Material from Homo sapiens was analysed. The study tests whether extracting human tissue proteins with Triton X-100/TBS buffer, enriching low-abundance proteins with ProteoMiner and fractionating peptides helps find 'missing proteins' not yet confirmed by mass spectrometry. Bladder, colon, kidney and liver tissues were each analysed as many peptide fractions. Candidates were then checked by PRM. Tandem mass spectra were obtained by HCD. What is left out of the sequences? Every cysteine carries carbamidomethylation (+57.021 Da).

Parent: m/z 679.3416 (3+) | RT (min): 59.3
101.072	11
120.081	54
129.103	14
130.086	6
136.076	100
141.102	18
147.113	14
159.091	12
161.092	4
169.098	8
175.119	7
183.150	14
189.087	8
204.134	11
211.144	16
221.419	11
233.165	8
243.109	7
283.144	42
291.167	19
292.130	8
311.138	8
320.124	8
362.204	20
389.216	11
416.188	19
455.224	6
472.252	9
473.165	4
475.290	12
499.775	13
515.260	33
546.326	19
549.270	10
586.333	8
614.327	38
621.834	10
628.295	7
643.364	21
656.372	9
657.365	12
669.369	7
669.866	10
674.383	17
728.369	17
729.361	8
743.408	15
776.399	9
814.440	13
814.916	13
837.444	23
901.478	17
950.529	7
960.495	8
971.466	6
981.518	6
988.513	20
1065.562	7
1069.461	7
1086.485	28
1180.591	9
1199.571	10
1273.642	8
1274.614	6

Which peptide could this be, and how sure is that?
SRGDVVNQDDLYQALASGK
Confidence: confident, 99%
Could also be: none close

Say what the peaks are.
136.076 Y immonium | 614.327 b6 | 515.260 b5 | 1086.485 b10 | 837.444 y8 | 362.204 y4 | 546.326 y6 | 291.167 y3 | 416.188 b4 | 728.369 b7 | 674.383 y7 | 129.103 y1-H2O | 147.113 y1 | 657.365 y7-NH3 | 475.290 y5 | 101.072 Q immonium | 204.134 y2 | 1199.571 b11 | 1180.591 y11 | 656.372 y7-H2O | 292.130 internal YQ | 586.333 a6 | 1069.461 b10-NH3 | 243.109 internal NQ | 950.529 y9 | 1065.562 y10 | 971.466 b9 | 130.086 y1-NH3 | 473.165 internal NQDD

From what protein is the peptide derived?
Glyoxylate reductase/hydroxypyruvate reductase (GRHPR, Q9UBQ7), residues 244 to 262.

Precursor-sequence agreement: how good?
From the calculated m/z, 679.3396, an error of +2.9 ppm follows.

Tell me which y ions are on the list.
y1, y2, y3, y4, y5, y6, y7, y8, y9, y10 and y11.

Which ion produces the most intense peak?
m/z 136.076 is assigned as Y immonium, that is, the immonium ion of tyrosine.